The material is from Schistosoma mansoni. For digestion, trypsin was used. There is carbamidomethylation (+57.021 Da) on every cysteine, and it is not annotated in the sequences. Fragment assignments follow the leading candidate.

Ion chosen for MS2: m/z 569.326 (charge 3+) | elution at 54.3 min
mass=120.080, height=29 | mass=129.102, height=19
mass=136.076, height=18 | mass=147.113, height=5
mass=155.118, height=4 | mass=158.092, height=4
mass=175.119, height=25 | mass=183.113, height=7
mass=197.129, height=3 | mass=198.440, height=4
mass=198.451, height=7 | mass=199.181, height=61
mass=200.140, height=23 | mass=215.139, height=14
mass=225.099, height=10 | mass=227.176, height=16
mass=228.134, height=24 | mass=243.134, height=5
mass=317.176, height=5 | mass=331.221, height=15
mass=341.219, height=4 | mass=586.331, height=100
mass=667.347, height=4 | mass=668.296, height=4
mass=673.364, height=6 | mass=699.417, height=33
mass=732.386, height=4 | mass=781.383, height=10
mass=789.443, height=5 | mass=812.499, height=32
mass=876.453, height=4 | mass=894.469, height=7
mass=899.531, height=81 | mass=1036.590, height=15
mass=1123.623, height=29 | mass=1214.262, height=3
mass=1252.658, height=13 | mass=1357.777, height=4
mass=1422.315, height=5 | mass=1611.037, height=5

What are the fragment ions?
y5: 586.331
y8: 899.531
a2: 199.181
y6: 699.417
y7: 812.499
y10: 1123.623
y1: 175.119
int(LN): 228.134
int(LN-28): 200.140
b2: 227.176
y9: 1036.590
int(IE-28): 215.139
y11: 1252.658
int(SH): 225.099
b8: 894.469
int(IE): 243.134
b8-18: 876.453
b3: 341.219
y1-17: 158.092

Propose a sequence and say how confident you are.
ILNIESHSLLPNSLR
How sure: 99%

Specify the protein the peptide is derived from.
Ras-associating domain-containing protein (A0A3Q0KLT4), residues 213 to 227.

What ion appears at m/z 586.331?
That's y5 at m/z 586.331, in other words the last 5 residues (PNSLR), charge 1+.

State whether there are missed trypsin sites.
There are none.